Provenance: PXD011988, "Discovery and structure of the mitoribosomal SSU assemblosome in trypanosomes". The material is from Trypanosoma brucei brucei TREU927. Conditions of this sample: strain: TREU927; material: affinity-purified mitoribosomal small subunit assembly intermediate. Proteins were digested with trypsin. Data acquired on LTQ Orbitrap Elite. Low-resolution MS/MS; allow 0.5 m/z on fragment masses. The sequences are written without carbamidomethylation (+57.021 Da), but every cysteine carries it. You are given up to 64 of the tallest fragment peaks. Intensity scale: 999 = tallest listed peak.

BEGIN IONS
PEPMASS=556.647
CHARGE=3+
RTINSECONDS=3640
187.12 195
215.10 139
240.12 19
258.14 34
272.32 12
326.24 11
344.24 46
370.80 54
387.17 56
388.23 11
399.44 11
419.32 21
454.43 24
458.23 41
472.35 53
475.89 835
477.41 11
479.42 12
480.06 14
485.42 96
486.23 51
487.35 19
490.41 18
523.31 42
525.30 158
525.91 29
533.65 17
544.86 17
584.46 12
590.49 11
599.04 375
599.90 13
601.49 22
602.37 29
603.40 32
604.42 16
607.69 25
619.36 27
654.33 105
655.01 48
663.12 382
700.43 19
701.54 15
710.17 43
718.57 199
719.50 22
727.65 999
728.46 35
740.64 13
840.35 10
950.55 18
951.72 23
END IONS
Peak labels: a2 187.12 | b2 215.10 | b3 344.24 | y6++ 370.80 | y3 419.32 | y8++ 475.89 | y12+++ 485.42 | y9++ 525.30 | y10++ 599.04 | b5-NH3 602.37 | y5 603.40 | y5 M+1 604.42 | b5 619.36 | y11-NH3++ or y11-H2O++ 654.33 | y11++ 663.12 | b6 or y12-H2O++ 718.57 | y12++ 727.65
Interpretation: TLEQFVPLHLAFPR
Confidence: secure
Mods: none
From protein: Mitochondrial RNA binding complex 1 subunit (Tb10.70.7960, Q38CK0)
Protein positions: 37-50
Taxon: Trypanosoma brucei
Order not shown by the fragments: T1-L2, P7-L8, L10-A11, F12-R14